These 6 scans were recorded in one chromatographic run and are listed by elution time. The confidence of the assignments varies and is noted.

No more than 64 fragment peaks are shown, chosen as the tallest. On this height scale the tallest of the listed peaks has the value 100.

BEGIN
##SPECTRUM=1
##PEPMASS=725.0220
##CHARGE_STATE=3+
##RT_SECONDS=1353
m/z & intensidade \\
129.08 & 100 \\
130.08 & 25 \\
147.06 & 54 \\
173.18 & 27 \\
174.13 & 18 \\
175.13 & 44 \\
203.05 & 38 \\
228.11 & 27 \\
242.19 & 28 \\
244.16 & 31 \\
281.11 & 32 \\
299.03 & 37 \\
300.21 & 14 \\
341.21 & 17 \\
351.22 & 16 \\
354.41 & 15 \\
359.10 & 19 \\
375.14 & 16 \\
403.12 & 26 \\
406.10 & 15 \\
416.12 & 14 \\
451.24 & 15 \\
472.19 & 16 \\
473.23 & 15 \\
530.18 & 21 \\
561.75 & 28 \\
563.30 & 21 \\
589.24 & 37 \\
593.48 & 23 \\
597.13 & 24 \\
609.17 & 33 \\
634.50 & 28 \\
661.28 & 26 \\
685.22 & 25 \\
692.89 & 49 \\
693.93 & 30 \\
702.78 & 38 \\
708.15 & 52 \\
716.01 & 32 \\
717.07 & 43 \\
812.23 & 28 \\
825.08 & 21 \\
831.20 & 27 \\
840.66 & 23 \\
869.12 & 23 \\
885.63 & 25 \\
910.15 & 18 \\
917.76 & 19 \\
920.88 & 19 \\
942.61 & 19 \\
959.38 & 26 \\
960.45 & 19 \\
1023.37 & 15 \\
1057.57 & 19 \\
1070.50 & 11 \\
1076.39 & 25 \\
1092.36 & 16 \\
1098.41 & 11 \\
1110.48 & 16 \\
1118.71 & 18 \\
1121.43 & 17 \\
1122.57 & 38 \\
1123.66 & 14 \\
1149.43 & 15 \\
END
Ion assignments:
y(1)-H2O: 129.08
y(1): 147.06
a(2): 175.13
b(2): 203.05
y(2): 244.16
b(4): 403.12
y(8): 960.45
y(9): 1057.57
a(4): 375.14
y(4): 473.23
y(7) 2+: 416.12
Hits:
1. SDEAEIKLETPEDQDTKPK (0.95)
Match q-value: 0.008

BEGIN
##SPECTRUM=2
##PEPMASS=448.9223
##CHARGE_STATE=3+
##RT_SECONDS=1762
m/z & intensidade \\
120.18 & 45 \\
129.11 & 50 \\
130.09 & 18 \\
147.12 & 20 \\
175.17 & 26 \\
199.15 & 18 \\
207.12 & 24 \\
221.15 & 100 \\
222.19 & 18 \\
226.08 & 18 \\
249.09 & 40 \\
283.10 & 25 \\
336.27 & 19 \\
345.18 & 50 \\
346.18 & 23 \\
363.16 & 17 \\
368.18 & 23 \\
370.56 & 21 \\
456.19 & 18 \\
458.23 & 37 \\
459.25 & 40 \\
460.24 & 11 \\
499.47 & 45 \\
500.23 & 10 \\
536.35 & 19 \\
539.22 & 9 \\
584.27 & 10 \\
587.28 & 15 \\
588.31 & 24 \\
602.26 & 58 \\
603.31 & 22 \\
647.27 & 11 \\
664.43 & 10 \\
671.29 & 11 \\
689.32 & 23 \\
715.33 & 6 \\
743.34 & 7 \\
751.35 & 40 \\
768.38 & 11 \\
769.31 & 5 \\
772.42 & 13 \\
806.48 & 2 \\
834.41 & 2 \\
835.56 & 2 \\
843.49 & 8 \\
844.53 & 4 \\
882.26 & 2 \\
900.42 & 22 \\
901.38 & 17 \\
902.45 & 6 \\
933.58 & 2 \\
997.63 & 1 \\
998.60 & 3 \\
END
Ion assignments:
a(2): 221.15
y(5): 602.26
y(1)-H2O: 129.11
y(10) 2+: 499.47
imm(F): 120.18
b(2): 249.09
y(5) 13C: 603.31
y(9): 900.42
y(1): 147.12
b(8)-H2O 2+: 363.16
y(7): 772.42
y(5)-H2O: 584.27
y(8): 843.49
b(8): 743.34
y(6): 715.33
y(8) 13C: 844.53
y(10): 997.63
Hits:
1. TFVPGAGLPTEKK (0.99)
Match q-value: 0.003

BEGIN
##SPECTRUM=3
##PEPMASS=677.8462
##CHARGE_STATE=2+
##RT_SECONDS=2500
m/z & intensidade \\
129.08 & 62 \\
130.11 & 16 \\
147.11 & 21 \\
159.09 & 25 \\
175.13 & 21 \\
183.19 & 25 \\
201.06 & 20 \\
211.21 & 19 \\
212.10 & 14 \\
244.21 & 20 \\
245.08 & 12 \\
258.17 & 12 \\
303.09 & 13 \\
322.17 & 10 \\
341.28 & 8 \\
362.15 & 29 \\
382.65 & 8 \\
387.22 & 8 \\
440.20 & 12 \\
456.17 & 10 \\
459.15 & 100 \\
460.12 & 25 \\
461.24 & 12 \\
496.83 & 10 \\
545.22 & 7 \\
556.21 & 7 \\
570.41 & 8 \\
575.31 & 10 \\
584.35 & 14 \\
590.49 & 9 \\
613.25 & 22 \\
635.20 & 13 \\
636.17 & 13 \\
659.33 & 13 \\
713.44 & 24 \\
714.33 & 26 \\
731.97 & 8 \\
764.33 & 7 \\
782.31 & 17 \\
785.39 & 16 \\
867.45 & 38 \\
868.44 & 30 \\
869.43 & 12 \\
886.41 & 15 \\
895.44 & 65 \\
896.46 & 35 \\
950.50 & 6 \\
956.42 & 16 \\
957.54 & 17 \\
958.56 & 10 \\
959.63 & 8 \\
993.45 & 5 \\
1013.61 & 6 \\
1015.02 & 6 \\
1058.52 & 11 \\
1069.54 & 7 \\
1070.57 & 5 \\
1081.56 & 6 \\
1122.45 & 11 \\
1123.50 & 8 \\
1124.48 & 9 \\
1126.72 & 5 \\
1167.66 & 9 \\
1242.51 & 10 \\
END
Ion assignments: none made
Hits: no confident match

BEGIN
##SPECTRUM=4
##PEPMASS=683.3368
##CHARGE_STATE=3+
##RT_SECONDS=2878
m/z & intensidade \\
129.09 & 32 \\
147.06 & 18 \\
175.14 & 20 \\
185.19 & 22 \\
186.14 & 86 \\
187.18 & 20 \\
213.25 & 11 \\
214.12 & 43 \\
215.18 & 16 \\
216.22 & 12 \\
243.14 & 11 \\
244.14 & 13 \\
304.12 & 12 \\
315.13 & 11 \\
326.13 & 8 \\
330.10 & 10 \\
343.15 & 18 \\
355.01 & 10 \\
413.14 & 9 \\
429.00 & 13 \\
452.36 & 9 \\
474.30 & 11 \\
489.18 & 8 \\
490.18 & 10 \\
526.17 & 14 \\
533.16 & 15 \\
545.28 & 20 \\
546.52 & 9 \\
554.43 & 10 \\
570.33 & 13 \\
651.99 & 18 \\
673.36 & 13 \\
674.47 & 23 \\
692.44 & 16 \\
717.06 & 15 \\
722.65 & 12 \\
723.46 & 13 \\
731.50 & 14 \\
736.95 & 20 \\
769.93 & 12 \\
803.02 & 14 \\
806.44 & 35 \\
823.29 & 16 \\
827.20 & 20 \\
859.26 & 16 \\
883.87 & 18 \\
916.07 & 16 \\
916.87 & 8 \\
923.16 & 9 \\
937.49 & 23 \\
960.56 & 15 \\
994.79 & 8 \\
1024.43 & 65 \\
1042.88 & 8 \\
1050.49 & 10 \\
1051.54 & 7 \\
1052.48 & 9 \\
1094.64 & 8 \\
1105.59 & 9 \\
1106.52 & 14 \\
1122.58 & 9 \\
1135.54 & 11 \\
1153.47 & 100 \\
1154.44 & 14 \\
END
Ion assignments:
y(1)-H2O: 129.09
y(6): 674.47
y(1): 147.06
y(8): 859.26
y(17) 2+ or y(9): 960.56
y(13) 2+: 722.65
y(4): 474.30
b(3)-NH3: 355.01
Hits:
1. QSRTMLCHMTGQVTGRNK (0.95)
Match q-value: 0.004

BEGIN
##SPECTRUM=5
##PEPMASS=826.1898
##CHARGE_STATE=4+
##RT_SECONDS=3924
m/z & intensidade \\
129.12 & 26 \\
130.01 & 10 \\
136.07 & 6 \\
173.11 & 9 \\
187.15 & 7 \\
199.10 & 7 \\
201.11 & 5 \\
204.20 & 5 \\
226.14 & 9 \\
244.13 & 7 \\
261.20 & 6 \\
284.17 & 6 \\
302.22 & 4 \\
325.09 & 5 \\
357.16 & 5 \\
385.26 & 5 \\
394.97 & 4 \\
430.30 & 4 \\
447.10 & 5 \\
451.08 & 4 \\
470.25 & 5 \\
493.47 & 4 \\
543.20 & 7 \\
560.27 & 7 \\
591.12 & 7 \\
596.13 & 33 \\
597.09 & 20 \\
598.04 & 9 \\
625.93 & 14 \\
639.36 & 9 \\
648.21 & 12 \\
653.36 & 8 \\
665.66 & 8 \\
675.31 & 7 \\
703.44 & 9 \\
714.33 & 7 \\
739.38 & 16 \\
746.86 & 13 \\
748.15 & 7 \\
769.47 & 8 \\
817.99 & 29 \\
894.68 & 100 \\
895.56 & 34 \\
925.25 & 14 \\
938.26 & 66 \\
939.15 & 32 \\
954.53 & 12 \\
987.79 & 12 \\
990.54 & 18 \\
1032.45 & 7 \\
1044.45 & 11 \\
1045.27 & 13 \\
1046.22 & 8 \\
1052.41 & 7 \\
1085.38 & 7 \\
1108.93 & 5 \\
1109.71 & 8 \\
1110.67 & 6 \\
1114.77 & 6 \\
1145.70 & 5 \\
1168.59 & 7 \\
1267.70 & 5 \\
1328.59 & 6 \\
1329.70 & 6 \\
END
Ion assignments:
y(16) 2+: 894.68
y(17) 2+: 938.26
y(10) 2+: 596.13
y(17) 3+: 625.93
y(18) 2+: 987.79
b(9): 954.53
b(7): 769.47
b(6)-NH3 or y(11) 2+: 653.36
b(13) 2+: 714.33
b(10): 1085.38
b(12): 1328.59
y(3): 385.26
Hits:
1. KIGELEVGQMENVSPGQTVDEPIRPVNIPR (0.90)
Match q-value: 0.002

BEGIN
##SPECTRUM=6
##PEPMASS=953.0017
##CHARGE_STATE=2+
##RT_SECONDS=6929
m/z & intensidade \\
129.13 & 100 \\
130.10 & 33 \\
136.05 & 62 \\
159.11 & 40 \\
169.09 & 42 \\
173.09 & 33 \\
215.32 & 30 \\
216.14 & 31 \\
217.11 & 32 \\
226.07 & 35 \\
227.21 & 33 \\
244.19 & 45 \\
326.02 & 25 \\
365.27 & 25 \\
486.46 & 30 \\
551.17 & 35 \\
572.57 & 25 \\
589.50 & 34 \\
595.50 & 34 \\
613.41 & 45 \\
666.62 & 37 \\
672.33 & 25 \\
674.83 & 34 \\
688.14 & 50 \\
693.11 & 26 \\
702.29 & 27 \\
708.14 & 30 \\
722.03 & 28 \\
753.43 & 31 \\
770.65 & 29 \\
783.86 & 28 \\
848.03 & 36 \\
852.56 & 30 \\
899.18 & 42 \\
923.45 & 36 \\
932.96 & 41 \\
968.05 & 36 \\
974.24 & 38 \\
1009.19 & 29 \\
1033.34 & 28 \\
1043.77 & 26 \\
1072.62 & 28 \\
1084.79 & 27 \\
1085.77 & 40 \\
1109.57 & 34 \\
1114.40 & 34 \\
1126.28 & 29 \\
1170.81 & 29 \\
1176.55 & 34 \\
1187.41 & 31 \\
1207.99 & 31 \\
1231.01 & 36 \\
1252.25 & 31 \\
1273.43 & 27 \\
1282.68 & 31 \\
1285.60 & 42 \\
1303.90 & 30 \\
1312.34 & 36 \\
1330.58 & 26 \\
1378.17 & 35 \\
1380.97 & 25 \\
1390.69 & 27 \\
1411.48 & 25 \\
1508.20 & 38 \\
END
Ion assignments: none made
Hits: not identified

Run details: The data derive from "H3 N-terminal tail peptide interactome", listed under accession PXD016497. Taxonomy: Xenopus laevis. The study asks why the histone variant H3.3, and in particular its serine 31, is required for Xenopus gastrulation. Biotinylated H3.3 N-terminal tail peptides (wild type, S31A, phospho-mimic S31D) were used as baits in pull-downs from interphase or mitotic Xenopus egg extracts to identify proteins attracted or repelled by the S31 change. Sample details: material: egg extract; extract: biotinylated H3.3 N-terminal tail peptide pull-down, streptavidin beads. The protease used was trypsin. The mass spectrometer used was Orbitrap Fusion, with HCD as the fragmentation method. Low-resolution MS/MS; allow 0.5 m/z on fragment masses.